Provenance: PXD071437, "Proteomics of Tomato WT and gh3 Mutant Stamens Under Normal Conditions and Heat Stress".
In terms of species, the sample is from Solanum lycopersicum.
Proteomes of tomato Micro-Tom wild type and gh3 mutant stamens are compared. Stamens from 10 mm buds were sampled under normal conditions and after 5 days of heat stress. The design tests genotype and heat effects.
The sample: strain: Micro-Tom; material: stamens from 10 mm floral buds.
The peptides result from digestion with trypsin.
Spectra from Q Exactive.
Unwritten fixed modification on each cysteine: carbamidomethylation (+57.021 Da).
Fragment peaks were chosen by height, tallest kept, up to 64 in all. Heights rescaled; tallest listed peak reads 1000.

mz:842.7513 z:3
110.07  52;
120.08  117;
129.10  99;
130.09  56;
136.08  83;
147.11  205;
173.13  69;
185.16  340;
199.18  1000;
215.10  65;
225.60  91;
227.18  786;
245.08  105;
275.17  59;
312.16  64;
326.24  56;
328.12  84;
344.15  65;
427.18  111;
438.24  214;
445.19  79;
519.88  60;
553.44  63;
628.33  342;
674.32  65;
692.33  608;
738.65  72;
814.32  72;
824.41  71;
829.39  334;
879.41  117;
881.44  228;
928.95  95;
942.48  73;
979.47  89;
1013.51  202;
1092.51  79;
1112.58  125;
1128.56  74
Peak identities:
m/z 147.11: y1 +K
m/z 692.33: y6
m/z 829.39: y7 +H
m/z 942.48: y8 +L
m/z 1013.51: y9 +A
m/z 1112.58: y10 +V
m/z 227.18: b2 +LI
m/z 326.24: b3 +V
m/z 129.10: y1-18
m/z 130.09: y1-17
m/z 628.33: y6-64
m/z 674.32: y6-18
m/z 199.18: a2
m/z 215.10: int VD
m/z 245.08: int DE
m/z 344.15: int VDE
m/z 445.19: int VDET
m/z 110.07: imm H
What it could be:
1. LIVDETVNDDNSVVALHPATM[+15.9949]EK | strong
PTMs: oxidation on M21
Chemical formula: C107H176N28O40S
Calculated monoisotopic mass: 2525.2319 Da
Intensity explained: 66%
Bonds covered: 8 of 22
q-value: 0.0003
Source protein: Cell division cycle protein 48 homolog (LOC101265798, A0A3Q7J082)
Position in protein: 31-53
Protein's organism: Solanum lycopersicum
Observed mass: 2525.232 Da